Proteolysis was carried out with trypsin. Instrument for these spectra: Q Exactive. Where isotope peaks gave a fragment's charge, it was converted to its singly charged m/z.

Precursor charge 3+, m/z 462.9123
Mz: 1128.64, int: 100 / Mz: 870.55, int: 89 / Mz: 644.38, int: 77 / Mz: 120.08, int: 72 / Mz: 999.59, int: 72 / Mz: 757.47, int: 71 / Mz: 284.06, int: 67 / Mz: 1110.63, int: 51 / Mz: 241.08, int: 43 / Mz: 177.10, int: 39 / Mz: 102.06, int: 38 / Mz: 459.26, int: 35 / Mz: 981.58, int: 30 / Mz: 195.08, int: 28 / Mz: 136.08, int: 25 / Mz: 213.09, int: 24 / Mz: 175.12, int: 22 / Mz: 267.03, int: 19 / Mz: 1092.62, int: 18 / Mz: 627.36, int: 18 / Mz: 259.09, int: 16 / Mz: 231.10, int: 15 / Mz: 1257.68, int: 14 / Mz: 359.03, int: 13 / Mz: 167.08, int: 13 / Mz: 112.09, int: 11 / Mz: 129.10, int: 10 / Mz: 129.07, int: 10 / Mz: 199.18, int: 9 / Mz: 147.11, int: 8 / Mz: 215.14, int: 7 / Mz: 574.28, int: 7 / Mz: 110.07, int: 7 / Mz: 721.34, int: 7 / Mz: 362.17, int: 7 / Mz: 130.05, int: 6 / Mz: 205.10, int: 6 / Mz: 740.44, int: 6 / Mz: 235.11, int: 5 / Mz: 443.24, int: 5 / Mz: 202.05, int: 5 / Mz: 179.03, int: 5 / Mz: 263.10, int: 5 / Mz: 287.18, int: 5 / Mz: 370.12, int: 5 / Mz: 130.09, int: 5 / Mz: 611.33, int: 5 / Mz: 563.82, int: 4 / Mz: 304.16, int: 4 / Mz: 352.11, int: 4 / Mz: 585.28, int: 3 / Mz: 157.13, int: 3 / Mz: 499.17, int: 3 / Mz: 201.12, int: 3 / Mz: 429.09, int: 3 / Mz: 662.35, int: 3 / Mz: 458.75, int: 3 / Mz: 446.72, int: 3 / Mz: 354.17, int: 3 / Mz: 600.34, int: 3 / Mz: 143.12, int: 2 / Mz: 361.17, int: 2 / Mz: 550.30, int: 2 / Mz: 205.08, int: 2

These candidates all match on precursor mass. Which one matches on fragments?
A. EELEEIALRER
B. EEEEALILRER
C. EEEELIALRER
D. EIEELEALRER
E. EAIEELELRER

Option C, EEEELIALRER.

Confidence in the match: very strong
Fragment ions: 175.12 (y1 +R), 304.16 (y2 +E), 287.18 (y4 2+ +LR), 644.38 (y5 +A), 757.47 (y6 +I), 870.55 (y7 +L), 999.59 (y8 +E), 1128.64 (y9 +E), 1257.68 (y10 +E), 259.09 (b2 +EE), 443.24 (y3-NH3), 627.36 (y5-NH3), 740.44 (y6-NH3), 981.58 (y8-H2O), 1110.63 (y9-H2O), 241.08 (b2-H2O), 370.12 (b3-H2O), 499.17 (b4-H2O), 102.06 (a1), 231.10 (a2), 112.09 (imm(R-NH3))